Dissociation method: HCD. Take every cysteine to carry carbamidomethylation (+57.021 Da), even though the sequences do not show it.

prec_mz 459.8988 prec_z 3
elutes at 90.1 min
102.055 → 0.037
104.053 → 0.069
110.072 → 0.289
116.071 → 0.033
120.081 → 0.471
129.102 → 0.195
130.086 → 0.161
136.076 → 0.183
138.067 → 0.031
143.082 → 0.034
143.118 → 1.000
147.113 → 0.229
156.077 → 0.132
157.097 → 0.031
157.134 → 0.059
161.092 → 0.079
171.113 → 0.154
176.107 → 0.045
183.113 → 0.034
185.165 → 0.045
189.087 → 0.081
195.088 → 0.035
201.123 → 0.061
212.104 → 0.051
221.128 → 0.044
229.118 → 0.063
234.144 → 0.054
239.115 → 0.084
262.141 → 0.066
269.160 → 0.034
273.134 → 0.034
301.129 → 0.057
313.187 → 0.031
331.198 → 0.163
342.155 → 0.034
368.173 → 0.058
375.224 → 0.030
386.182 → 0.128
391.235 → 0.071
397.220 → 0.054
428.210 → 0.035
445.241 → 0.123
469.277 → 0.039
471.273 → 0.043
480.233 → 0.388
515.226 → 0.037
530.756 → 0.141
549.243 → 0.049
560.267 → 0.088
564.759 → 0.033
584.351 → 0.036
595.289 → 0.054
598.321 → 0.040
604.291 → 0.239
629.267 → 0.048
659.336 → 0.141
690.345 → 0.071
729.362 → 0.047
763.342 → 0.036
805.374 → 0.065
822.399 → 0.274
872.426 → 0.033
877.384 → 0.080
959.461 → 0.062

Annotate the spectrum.
immonium H (110.072); immonium F (120.081); y1-H2O (129.102); y1-NH3 (130.086); immonium Y (136.076); a2 (143.118); y1 (147.113); y3-H2O^2+ (157.097); b2 (171.113); internal-NP (212.104); y2 (234.144); internal-TH (239.115); internal-HY-CO (273.134); internal-HY (301.129); y3-H2O (313.187); y3 (331.198); internal-FTH-H2O (368.173); internal-FTH (386.182); y4-NH3 (428.210); y4 (445.241); y8^2+ (480.233); internal-HYVD (515.226); y9^2+ (530.756); internal-FTHY (549.243); y5 (560.267); y10-H2O^2+ (595.289); y10^2+ (604.291); y6 (659.336); y7-NH3 (805.374); y7 (822.399); y8 (959.461)

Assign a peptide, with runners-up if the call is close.
GLFTHYVDNPSK
Estimated probability: 99%